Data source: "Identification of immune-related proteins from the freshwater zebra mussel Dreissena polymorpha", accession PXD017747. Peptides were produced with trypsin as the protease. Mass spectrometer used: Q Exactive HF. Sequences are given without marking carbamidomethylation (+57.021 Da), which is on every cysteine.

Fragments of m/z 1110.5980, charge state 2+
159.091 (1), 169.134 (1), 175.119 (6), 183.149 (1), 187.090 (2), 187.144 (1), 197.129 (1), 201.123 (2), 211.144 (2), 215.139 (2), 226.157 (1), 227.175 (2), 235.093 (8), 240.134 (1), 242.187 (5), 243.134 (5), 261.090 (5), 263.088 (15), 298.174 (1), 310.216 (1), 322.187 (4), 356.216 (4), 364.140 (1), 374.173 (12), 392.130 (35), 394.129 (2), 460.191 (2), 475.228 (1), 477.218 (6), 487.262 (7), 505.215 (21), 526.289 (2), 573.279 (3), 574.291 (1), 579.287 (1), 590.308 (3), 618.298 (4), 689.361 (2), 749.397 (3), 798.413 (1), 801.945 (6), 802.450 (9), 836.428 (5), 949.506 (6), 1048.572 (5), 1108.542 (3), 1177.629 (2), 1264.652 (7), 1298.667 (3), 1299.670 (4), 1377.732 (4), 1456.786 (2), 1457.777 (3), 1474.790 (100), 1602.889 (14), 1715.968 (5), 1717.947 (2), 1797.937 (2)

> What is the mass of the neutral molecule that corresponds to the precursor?
First m/z − 1.00728, then × 2: 2219.181 Da.

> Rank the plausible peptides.
MMELLKPLSEVISGIQEFR [99%]

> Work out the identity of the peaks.
175.119 is y1, 183.149 is internal-PL-28, 201.123 is internal-LS, 211.144 is internal-PL, 215.139 is internal-EL-28, 226.157 is internal-KP, 227.175 is internal-LL, 235.093 is a2, 242.187 is internal-LK, 243.134 is internal-EL, 261.090 is internal-ME, 263.088 is b2, 298.174 is internal-PLS, 322.187 is y2, 356.216 is internal-ELL, 364.140 is a3, 374.173 is internal-MEL, 392.130 is b3, 477.218 is a4, 505.215 is b4, 526.289 is internal-PLSEV, 579.287 is y4, 590.308 is a5, 618.298 is b5, 749.397 is y6, 801.945 is y14^2+, 802.450 is y14^2+ 13C, 836.428 is y7, 949.506 is y8, 1048.572 is y9, 1177.629 is y10, 1264.652 is y11, 1377.732 is y12, 1456.786 is y13-18, 1457.777 is y13-17, 1474.790 is y13, 1602.889 is y14, 1715.968 is y15